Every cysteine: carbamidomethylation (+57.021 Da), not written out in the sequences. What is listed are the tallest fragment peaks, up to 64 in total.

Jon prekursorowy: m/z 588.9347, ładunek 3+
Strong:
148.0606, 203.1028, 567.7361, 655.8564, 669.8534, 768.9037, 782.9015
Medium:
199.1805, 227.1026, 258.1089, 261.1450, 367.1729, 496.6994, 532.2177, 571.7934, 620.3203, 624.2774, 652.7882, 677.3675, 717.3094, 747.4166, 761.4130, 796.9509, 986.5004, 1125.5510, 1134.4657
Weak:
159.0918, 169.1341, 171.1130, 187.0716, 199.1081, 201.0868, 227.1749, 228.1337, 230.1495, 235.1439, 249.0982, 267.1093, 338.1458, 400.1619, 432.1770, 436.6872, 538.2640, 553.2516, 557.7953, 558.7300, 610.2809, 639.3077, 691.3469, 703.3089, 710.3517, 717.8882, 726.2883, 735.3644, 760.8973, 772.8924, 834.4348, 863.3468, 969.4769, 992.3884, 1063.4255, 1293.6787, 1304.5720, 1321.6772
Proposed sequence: FDHYYHEAALGEALE - very strong, 99%
Modifications: none | Precursor error: +1.8 ppm | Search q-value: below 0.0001 | Protein match: Carboxypeptidase D (Cpd, O89001) | Residues: 60-74 | Precursor neutral mass: 1763.782 Da | Residues whose order the peaks leave open: F1-H3
Peak annotations:
m/z 148.0606: y1
m/z 261.1450: y2
m/z 400.1619: b3
m/z 726.2883: b5
m/z 863.3468: b6
m/z 432.1770: b6^2
m/z 992.3884: b7
m/z 496.6994: b7^2
m/z 1063.4255: b8
m/z 532.2177: b8^2
m/z 1134.4657: b9
m/z 567.7361: b9^2
m/z 624.2774: b10^2
m/z 1304.5720: b11
m/z 652.7882: b11^2
m/z 717.3094: b12^2
m/z 558.7300: b9-H2O^2
m/z 258.1089: int(GEA)
m/z 338.1458: int(HEA)

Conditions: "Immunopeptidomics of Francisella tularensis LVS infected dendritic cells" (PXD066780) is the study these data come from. Which protease was used? None; the peptides were measured undigested. Measured on Q Exactive.